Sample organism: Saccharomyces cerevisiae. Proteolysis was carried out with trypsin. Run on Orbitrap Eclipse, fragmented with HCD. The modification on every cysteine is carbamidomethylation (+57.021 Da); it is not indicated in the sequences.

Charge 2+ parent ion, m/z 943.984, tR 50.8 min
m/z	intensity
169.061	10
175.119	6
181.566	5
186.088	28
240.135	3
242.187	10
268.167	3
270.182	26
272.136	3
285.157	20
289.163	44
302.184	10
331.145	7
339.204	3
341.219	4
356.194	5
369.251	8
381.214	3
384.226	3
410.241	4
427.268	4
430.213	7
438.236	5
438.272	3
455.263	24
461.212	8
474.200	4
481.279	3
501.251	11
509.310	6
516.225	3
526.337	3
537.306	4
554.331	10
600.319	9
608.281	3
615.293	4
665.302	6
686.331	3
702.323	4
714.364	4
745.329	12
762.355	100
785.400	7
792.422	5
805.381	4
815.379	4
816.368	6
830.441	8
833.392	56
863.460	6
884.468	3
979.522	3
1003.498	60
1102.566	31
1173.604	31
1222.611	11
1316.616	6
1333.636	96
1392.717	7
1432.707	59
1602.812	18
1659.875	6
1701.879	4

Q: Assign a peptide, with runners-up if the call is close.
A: GQVK[Acetyl]VCAVK[Acetyl]APGFGDNR (90%)

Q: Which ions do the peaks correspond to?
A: 169.061 = b2-NH3, 175.119 = y1, 186.088 = b2, 242.187 = internal-VK[Acetyl]-CO, 270.182 = internal-VK[Acetyl], 272.136 = y2-NH3, 285.157 = b3, 289.163 = y2, 331.145 = internal-VCA, 339.204 = internal-K[Acetyl]AP, 341.219 = internal-AVK[Acetyl], 369.251 = internal-VK[Acetyl]V, 427.268 = a4, 430.213 = internal-K[Acetyl]VC, 438.236 = b4-NH3, 438.272 = internal-VK[Acetyl]AP, 455.263 = b4, 461.212 = y4, 474.200 = internal-PGFGD, 501.251 = internal-K[Acetyl]VCA, 526.337 = a5, 537.306 = b5-NH3, 554.331 = b5, 608.281 = y5, 665.302 = y6, 714.364 = b6, 745.329 = y7-NH3, 762.355 = y7, 785.400 = b7, 815.379 = y8-H2O, 816.368 = y8-NH3, 833.392 = y8, 884.468 = b8, 1003.498 = y9, 1102.566 = y10, 1173.604 = y11, 1316.616 = y12-NH3, 1333.636 = y12, 1432.707 = y13, 1602.812 = y14, 1701.879 = y15

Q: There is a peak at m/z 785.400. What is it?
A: The ion observed at m/z 785.400 is b7. It represents the first 7 residues (GQVKVCA), charge 1+.

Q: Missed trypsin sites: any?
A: None present.